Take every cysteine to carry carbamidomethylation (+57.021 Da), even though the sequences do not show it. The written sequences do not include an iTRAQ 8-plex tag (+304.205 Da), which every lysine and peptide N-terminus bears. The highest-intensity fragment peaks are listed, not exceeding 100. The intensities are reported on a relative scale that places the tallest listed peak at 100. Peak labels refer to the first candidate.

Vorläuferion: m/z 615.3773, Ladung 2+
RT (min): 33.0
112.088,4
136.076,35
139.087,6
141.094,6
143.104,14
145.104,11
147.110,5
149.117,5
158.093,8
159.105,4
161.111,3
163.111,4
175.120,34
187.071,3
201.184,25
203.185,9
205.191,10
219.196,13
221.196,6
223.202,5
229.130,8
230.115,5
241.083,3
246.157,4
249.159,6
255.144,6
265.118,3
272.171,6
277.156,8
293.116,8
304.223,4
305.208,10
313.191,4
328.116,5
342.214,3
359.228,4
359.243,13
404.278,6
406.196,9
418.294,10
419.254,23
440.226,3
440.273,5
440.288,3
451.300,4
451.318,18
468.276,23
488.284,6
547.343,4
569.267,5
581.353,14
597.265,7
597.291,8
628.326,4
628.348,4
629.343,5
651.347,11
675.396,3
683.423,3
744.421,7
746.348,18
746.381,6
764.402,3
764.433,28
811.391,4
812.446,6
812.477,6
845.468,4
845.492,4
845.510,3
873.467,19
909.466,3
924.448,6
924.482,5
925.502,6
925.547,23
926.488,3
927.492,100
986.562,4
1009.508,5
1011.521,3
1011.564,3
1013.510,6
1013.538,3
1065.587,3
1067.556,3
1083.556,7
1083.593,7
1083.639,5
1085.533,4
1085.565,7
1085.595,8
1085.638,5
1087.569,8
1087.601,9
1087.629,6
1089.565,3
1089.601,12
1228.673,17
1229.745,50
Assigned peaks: 175.120: y1 +R, 272.171: y2 +P, 683.423: y6, 342.214: y6^2, 812.477: y7 +E, 418.294: b1 +L, 547.343: b2 +E, 675.396: b3 +Q, 845.510: b5 +LG, 158.093: y1-NH3, 255.144: y2-NH3, 112.088: immonium R-NH3
Proposed peptides:
1) LEQLGIPR - 0.90
Modified residues: only the fixed ones; Molecular formula: C48[13C]7H96N15[15N]O15; Monoisotopic mass: 1228.7446 Da; Mass error: -3.7 ppm; Source protein: Rho GTPase activating protein 1 (ARHGAP1, A0ABI7XR39); Protein positions: 211-218; Measured neutral mass: 1228.740 Da

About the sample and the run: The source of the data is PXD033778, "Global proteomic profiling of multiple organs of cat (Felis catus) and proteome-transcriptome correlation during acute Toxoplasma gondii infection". The sample under study is from Felis catus. Cleavage enzyme: trypsin. The data come from TripleTOF 5600.